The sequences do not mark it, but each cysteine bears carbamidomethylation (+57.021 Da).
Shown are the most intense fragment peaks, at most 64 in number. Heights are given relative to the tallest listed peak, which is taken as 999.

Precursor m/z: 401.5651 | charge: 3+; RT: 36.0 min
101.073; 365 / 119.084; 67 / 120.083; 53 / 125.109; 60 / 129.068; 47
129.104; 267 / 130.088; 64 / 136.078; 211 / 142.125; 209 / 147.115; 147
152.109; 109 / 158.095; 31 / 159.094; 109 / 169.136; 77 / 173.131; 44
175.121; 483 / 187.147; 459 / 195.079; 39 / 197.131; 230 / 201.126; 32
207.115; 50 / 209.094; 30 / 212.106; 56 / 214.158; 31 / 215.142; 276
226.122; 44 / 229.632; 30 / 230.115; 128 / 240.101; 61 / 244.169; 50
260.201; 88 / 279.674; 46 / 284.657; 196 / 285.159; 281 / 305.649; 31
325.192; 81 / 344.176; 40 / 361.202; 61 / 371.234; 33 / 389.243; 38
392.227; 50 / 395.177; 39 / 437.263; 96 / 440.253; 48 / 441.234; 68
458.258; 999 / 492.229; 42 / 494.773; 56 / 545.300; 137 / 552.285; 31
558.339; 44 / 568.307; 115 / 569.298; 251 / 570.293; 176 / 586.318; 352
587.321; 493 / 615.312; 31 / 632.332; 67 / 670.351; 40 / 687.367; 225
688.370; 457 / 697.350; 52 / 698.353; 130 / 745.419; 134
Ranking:
#1 ITDKLQDELK (0.99)
Modified residues: none
Molecular formula: C52H91N13O19
Calculated mass: 1201.6554 Da
Intensity explained: 29%
Protein's organism: Brochothrix thermosphacta
Precursor neutral mass: 1201.673 Da
Residues whose order the peaks leave open: Q6-D7
Peak assignments: 101.073 = Q immonium | 129.104 = y1-H2O | 130.088 = y1-NH3 | 147.115 = y1 | 187.147 = a2 | 197.131 = b2-H2O | 215.142 = b2 | 260.201 = y2 | 371.234 = y3-H2O | 389.243 = y3 | 437.263 = y7 2+ | 440.253 = b4-H2O | 441.234 = b4-NH3 | 494.773 = y8 2+ | 545.300 = y9 2+ | 615.312 = y5-NH3 | 632.332 = y5 | 745.419 = y6

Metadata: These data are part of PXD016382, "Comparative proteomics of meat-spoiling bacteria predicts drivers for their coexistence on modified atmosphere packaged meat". Experimental condition: material: bacterial cells; medium: meat simulation medium; time: exponential growth phase. Digested with trypsin. The measurements used Q Exactive HF-X as the mass spectrometer and HCD for fragmentation.